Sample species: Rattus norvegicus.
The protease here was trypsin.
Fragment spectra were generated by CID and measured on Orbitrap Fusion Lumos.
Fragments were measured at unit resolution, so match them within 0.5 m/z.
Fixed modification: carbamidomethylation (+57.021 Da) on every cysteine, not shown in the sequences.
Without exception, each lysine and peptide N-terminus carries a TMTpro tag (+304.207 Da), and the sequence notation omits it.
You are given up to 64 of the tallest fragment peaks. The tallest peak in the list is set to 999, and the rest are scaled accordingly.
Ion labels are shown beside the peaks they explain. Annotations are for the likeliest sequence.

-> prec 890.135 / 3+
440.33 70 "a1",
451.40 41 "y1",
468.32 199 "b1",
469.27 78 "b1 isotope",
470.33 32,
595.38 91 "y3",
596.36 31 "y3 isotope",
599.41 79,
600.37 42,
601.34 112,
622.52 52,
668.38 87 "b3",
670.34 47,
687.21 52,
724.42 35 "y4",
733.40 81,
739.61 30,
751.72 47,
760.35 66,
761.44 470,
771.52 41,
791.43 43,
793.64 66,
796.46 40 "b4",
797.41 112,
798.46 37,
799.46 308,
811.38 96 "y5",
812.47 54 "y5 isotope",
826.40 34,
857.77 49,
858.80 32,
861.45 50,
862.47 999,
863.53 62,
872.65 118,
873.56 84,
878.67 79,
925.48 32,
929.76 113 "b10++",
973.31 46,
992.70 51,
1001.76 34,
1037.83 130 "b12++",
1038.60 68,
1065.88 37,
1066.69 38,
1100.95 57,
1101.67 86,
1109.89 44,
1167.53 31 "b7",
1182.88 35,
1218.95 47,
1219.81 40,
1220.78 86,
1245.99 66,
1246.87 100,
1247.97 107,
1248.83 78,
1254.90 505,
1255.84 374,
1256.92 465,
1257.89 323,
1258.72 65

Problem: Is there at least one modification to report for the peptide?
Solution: Nope.

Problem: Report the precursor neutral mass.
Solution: From (m/z − 1.00728) × 3 we get 2667.383 Da.

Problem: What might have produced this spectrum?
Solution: YAEQQNEEEKSEGSK (confidence 0.99)

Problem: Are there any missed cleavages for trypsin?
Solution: Yes: after K10 (1 in all).

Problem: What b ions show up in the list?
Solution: b1, b3, b4, b7, b10 and b12.

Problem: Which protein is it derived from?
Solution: ATP-dependent RNA helicase DHX29 (Dhx29, D3ZHW0), residues 234 to 248.

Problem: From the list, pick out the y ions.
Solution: y1, y3, y4 and y5.